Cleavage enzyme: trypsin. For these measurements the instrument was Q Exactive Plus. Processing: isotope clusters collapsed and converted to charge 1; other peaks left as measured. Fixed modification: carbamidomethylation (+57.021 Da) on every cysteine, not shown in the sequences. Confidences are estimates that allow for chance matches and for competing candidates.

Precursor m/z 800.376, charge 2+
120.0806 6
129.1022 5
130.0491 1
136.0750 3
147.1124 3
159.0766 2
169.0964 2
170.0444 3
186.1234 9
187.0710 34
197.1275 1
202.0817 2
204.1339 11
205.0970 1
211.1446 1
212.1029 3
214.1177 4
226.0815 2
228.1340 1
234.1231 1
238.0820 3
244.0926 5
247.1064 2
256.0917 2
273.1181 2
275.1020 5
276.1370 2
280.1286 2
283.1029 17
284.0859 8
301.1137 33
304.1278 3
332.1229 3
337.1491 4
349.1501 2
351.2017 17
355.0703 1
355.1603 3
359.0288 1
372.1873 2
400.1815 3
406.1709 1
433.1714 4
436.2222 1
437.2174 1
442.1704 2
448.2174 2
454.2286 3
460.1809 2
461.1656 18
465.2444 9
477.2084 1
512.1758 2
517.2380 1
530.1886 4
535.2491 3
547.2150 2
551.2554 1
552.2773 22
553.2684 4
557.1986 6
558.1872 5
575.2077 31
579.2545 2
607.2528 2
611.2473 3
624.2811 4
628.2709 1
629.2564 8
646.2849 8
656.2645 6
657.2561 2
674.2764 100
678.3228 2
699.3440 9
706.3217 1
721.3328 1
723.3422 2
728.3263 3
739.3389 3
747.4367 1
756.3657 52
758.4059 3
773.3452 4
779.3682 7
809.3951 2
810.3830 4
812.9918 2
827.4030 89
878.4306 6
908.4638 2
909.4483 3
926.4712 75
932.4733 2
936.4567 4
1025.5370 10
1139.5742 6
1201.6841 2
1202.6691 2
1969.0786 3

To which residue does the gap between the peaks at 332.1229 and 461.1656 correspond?
Observed difference: 129.0427. Matching residue: glutamate (E). Residue mass: 129.0426.

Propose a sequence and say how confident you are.
1) [Gln->pyro-Glu]-QYGENVVAGFSNFGK, probability 99%

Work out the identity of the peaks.
120.0806: immonium F, 129.1022: y1-H2O, 136.0750: immonium Y, 147.1124: y1, 159.0766: internal GE-CO, 186.1234: y2-H2O, 187.0710: internal GE, 202.0817: internal SN, 204.1339: y2, 205.0970: internal GF, 214.1177: internal NV, 226.0815: internal EN-H2O, 228.1340: internal VAG, 244.0926: internal EN, 247.1064: a2, 275.1020: b2, 283.1029: internal GEN-H2O, 301.1137: internal GEN, 304.1278: a3, 332.1229: b3, 349.1501: internal FSN, 351.2017: y3, 400.1815: internal GENV, 406.1709: internal GFSN, 433.1714: a4, 448.2174: y4-NH3, 461.1656: b4, 465.2444: y4, 535.2491: y5-NH3, 547.2150: a5, 552.2773: y5, 557.1986: b5-H2O, 558.1872: b5-NH3, 575.2077: b5, 646.2849: a6, 656.2645: b6-H2O, 657.2561: b6-NH3, 674.2764: b6, 699.3440: y6, 739.3389: y7-NH3, 756.3657: y7, 773.3452: b7, 809.3951: y8-H2O, 810.3830: y8-NH3, 827.4030: y8, 908.4638: y9-H2O, 909.4483: y9-NH3, 926.4712: y9, 1025.5370: y10, 1139.5742: y11

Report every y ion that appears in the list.
y1, y2, y3, y4, y5, y6, y7, y8, y9, y10 and y11.

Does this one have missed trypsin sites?
Zero missed sites.